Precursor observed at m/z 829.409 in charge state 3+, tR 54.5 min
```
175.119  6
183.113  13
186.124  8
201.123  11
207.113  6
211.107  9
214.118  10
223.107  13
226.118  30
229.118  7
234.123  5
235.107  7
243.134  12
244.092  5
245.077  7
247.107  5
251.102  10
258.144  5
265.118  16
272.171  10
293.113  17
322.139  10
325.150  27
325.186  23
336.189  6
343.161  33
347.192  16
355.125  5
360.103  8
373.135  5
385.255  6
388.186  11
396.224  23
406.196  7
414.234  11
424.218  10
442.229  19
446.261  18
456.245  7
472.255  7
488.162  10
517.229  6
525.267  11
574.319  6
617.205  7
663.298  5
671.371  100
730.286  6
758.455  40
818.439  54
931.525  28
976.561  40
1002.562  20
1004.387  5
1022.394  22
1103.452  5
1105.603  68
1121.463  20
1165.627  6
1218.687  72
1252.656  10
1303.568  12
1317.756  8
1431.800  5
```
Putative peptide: EYLEQDEDVLSYALFPQVAEK (90%)
Mods: none; Theoretical neutral mass: 2485.1901 Da; Matched intensity: 48%; Bonds covered: 14 of 20; Organism: Acetivibrio thermocellus; Neutral mass: 2485.205 Da
Explained peaks: y6 671.371; y7 818.439; y8 931.525; int(PQVA) 396.224; int(PQV) 325.186; b8 1022.394; b9 1121.463; y9 1002.562; y4 446.261; b2 293.113; a2 265.118; y3 347.192; b11-H2O 1303.568; int(PQVAE) 525.267; b3-H2O 388.186; y11 1252.656; int(QDED) 488.162; int(SYA) 322.139; int(DED) 360.103; int(FPQV) 472.255; b3 406.196; y6++ 336.189; b4-H2O 517.229; y10 1165.627; y5 574.319; b8-H2O 1004.387; b9-H2O 1103.452; y2-H2O 258.144; int(EQD) 373.135; int(EQD-H2O) 355.125; b5 663.298

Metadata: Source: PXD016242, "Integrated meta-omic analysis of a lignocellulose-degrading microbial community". Conditions of this sample: organism: SEM1b microbial consortium (Ruminiclostridium thermocellum, Coprothermobacter proteolyticus, Methanothermobacter thermautotrophicus and others); material: cells from culture; medium: spruce cellulose medium; time: 13 h. Protein digestion was performed with trypsin. Instrument and fragmentation method: Q Exactive, HCD.